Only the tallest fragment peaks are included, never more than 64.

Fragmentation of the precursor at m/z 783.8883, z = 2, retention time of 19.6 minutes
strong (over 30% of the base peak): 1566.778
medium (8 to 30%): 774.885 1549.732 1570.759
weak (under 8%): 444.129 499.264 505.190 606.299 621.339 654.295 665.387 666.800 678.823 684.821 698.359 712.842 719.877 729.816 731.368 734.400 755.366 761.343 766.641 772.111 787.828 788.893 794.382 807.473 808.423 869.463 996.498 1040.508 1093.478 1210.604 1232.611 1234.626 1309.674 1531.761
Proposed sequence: EQVGLGDIHTVNER
Estimated confidence: high, 90%
Alternative assignments: nothing close
PTMs: none; Molecular formula: C65H107N21O24; Calculated mass: 1565.7798 Da; Intensity explained: 66%; Bond coverage: 4 of 13; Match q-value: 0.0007; Protein: Peptidase M20 dimerisation domain-containing protein (PDIGIT_LOCUS3842, A0A9W4U9T8); Position in protein: 533-546; Precursor neutral mass: 1565.762 Da; Stretches of unproven order: E1-Q2, G4-L5, G6-I8, H9-R14
Ion assignments: {"y6": 755.366, "y9": 1040.508, "y11": 1210.604, "y12": 1309.674, "y4-H2O": 499.264, "precursor-H2O^2": 774.885, "precursor": 1566.778}

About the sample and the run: The sample analysed here came from Periconia digitata. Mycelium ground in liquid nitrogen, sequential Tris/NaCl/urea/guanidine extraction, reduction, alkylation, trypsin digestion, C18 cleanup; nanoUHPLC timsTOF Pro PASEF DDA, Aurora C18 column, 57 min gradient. Recorded for this sample: strain: Y3 (CNCM I-4278); material: mycelium. Enzymatic digestion was performed using trypsin. Measurements were performed with timsTOF Pro as the instrument.